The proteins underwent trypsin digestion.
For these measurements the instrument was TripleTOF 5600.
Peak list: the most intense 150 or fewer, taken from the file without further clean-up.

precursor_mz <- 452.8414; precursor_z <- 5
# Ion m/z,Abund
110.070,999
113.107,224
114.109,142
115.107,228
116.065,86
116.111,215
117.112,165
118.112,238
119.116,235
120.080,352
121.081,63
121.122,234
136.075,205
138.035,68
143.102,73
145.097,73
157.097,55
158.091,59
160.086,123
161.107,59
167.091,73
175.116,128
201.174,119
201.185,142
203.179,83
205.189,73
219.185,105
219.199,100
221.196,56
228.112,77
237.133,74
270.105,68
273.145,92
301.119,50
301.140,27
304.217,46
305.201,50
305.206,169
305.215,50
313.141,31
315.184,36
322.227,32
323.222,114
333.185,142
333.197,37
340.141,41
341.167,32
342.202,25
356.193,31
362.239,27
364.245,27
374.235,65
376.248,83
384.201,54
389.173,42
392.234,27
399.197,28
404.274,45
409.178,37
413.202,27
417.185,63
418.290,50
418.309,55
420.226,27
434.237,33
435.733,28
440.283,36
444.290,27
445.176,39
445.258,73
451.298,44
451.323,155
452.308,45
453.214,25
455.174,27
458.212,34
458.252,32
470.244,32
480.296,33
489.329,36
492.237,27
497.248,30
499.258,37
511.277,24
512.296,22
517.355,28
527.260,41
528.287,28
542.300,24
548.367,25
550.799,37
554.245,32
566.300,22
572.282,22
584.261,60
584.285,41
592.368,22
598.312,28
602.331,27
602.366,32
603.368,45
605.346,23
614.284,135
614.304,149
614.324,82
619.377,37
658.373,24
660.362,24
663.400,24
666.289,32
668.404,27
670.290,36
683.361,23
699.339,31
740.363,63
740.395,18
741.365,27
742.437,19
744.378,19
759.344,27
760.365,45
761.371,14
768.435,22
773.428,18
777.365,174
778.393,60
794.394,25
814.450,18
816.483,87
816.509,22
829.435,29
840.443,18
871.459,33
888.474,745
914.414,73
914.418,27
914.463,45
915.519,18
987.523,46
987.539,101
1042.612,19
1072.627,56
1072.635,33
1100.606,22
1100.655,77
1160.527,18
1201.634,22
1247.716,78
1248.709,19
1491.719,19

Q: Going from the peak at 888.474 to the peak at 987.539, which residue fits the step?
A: The residue matching the gap of 99.065 is valine (V), residue mass 99.068.

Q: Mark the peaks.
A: y1 +R = 175.116, y3 +GT = 333.185, y4 +H = 470.244, y5 +G = 527.260, y6 +S = 614.304, y7 +Y = 777.365, y8 +H = 914.414, y10 +FV = 1160.527, y13 2+ +DVL = 744.378, b1 +(+304.21)-S = 392.234, b3 +AR = 619.377, b6 +PGD = 888.474, b7 +V = 987.539, b8 +L = 1100.655, b9 +F = 1247.716, y1-NH3 = 158.091, y7-H2O = 759.344, b3-NH3 = 602.366, b6-NH3 = 871.459, b6-H2O 2+ = 435.733, b8-NH3 2+ = 542.300, a1 = 364.245, a8 = 1072.635, int(VH) = 237.133, int(PGD) = 270.105, int(FVH) = 384.201, int(HYSG) = 445.176, immonium H = 110.070, immonium Y = 136.075, reporter = 113.107, reporter = 114.109, reporter = 115.107, reporter = 116.111, reporter = 117.112, reporter = 118.112, reporter = 119.116, reporter = 121.122, b9 M+1 = 1248.709

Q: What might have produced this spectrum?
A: (+304.21)-SARPGDVLFVHYSGHGTR (prob. 0.99)